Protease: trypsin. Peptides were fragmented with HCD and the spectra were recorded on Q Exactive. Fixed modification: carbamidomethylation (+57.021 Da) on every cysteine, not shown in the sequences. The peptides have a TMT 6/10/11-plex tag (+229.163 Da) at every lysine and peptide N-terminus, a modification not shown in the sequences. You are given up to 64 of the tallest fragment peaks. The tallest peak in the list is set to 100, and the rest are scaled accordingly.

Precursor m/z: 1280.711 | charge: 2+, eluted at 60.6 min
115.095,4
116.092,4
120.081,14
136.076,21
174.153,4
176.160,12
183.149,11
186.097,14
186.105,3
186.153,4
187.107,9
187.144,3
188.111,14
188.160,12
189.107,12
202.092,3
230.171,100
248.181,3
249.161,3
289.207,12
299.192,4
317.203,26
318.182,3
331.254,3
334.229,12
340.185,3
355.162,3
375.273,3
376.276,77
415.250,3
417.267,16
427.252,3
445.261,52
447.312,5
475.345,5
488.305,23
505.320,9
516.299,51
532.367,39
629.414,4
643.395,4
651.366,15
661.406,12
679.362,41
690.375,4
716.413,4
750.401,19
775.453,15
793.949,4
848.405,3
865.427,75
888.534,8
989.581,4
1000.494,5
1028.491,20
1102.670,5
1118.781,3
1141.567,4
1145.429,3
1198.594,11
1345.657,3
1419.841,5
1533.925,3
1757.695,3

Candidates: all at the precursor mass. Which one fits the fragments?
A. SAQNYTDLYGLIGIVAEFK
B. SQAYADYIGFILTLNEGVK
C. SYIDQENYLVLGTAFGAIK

SQAYADYIGFILTLNEGVK, candidate B. A count of matched b and y ions gives 3 for A, 19 for B and 2 for C.

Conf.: very strong
Assigned peaks:
120.081,imm(F)
136.076,imm(Y)
230.171,intact tag
289.207,a(1)
317.203,b(1)
318.182,int. IGF
376.276,y(1)
417.267,a(2)
427.252,b(2)-H2O
445.261,b(2)
475.345,y(2)
488.305,a(3)
516.299,b(3)
532.367,y(3)
643.395,y(4)-H2O
651.366,a(4)
661.406,y(4)
679.362,b(4)
750.401,b(5)
775.453,y(5)
848.405,b(6)-NH3
865.427,b(6)
888.534,y(6)
989.581,y(7)
1000.494,a(7)
1028.491,b(7)
1102.670,y(8)
1141.567,b(8)
1198.594,b(9)
1345.657,b(10)
1419.841,y(11)